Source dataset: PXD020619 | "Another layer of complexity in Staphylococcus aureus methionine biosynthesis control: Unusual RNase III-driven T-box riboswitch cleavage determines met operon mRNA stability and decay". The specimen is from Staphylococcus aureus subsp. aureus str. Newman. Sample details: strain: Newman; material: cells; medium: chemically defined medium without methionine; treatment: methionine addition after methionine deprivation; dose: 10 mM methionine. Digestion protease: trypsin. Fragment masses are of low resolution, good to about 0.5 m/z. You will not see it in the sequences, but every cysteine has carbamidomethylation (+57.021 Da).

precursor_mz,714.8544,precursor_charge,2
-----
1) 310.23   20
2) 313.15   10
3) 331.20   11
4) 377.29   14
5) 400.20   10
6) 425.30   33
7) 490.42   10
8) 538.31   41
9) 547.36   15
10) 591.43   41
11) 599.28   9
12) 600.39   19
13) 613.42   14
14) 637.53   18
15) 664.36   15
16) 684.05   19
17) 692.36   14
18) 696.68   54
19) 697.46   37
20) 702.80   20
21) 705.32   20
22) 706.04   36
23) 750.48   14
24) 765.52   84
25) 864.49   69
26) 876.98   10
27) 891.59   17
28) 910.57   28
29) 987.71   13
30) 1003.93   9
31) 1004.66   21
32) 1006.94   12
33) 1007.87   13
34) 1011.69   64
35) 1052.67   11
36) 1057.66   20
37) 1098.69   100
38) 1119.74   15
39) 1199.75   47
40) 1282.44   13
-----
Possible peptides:
1) NDTSFVNIIDYK (confidence 0.99)
PTMs: none
Chemical formula: C64H97N15O22
Theoretical neutral mass: 1427.6933 Da
Precursor error: +0.7 ppm
Matched intensity: 66%
Backbone bonds with an ion: 8 of 11
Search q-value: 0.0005
Source protein: ATP-dependent helicase/deoxyribonuclease subunit B (addB, A6QFH7)
Species: Staphylococcus aureus
Observed mass: 1427.694 Da
Explained peaks: 310.23 y2 | 425.30 y3 | 538.31 y4 | 765.52 y6 | 864.49 y7 | 1011.69 y8 | 1098.69 y9 | 1199.75 y10 | 600.39 y10^2+ | 331.20 b3 | 664.36 b6 | 891.59 b8 | 1004.66 b9 | 1119.74 b10 | 591.43 y10-H2O^2+ | 313.15 b3-H2O | 400.20 b4-H2O | 547.36 b5-H2O | 750.48 a7 | 706.04 precursor-H2O^2+